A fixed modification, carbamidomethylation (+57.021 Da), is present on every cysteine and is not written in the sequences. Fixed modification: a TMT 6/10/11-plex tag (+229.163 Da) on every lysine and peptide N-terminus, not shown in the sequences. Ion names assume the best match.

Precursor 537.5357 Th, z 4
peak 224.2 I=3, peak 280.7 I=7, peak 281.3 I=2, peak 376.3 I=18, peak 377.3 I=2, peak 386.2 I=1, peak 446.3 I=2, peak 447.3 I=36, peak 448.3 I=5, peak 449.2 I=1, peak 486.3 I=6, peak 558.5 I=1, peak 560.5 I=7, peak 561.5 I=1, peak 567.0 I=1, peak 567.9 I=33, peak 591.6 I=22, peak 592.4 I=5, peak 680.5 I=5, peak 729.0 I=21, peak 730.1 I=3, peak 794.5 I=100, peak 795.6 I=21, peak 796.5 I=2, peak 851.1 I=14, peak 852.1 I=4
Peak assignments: b12^2+ = 794.5; y2 = 447.3; y14-18^3+ = 591.6; b11^2+ = 729.0; y1 = 376.3; b13^2+ = 851.1; y3 = 560.5; y3^2+ = 280.7; y2 M+1 = 448.3; b10^2+ = 680.5; y2^2+ = 224.2; y1 M+1 = 377.3; y3 M+1 = 561.5
Best hit: QGDEVSVHYDPMIAK (0.90)
Modified residues: only the fixed ones
Molecular formula: C89[13C]8H153N21[15N]2O29S
Mass error: +0.1 ppm
Explained intensity: 75%
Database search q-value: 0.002
Source protein: Methylcrotonoyl-CoA carboxylase subunit alpha, mitochondrial (MCCC1, Q96RQ3)
Residues whose order the peaks leave open: Q1-D10

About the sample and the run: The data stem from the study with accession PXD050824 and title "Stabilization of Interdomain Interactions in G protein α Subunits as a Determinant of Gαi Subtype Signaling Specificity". Organism: Homo sapiens. Protease for the digest: trypsin. Fragmentation was carried out by CID, with Orbitrap Fusion as the instrument. Expect fragment mass errors of up to 0.5 m/z.